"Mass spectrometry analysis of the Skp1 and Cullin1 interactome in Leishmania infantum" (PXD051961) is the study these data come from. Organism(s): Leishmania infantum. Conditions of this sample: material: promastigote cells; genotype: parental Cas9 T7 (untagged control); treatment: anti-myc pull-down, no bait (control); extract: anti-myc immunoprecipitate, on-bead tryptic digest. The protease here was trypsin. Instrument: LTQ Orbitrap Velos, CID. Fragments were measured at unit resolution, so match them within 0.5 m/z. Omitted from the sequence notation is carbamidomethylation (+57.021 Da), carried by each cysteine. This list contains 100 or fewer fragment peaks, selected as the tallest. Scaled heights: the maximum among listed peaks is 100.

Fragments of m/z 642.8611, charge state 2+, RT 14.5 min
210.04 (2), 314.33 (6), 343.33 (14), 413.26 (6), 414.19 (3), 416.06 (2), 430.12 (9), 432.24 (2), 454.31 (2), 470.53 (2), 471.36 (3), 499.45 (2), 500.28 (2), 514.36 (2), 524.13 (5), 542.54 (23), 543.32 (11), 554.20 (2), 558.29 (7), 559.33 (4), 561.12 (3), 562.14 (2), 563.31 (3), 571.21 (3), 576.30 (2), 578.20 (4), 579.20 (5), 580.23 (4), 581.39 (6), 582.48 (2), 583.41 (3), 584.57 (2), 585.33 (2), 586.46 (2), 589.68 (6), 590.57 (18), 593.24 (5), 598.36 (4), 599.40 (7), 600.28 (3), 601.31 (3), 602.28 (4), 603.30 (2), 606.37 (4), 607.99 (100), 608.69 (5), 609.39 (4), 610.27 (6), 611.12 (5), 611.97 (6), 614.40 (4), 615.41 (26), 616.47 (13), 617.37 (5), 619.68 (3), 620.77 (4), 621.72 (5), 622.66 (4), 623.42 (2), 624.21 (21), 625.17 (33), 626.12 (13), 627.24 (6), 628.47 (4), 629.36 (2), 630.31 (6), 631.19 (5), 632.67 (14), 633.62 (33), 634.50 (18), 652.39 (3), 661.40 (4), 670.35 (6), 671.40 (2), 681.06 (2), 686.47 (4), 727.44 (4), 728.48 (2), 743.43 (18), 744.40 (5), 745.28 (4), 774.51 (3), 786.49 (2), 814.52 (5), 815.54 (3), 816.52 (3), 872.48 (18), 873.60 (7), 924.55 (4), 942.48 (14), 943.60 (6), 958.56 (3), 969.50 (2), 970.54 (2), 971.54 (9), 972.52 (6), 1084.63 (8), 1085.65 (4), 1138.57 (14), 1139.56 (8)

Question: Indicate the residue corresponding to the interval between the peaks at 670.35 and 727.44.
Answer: With a residue mass of 57.02, glycine (G) matches the gap of 57.09.

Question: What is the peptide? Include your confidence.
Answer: TVLVEGAGSQPVK [very strong]

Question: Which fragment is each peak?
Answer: 633.62 (parent-H2O^2), 615.41 (y6), 542.54 (b5 or y11^2), 872.48 (y9), 743.43 (y8), 942.48 (b10), 1138.57 (b12), 343.33 (y3), 616.47 (y6 iso1), 971.54 (y10), 1139.56 (b12 iso1), 1084.63 (y11), 873.60 (y9 iso1), 558.29 (y5), 599.40 (b6), 943.60 (b10 iso1), 314.33 (b3), 413.26 (b4), 581.39 (b6-H2O), 670.35 (b7), 972.52 (y10 iso1), 744.40 (y8 iso1), 814.52 (b9), 1085.65 (y11 iso1), 598.36 (y6-NH3), 686.47 (y7), 924.55 (b10-H2O), 727.44 (b8), 471.36 (y4), 815.54 (b9 iso1), 652.39 (b7-H2O), 600.28 (b6 iso1), 671.40 (b7 iso1), 514.36 (a5), 454.31 (y4-NH3), 582.48 (b6-H2O iso1)

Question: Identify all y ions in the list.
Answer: y3, y4, y5, y6, y7, y8, y9, y10 and y11.

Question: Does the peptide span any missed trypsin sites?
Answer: No missed sites.

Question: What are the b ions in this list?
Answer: b3, b4, b6, b7, b8, b9, b10 and b12.

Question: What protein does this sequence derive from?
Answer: peptidylprolyl isomerase (LINF_190021700, A0A6L0XC21), residues 43 to 55.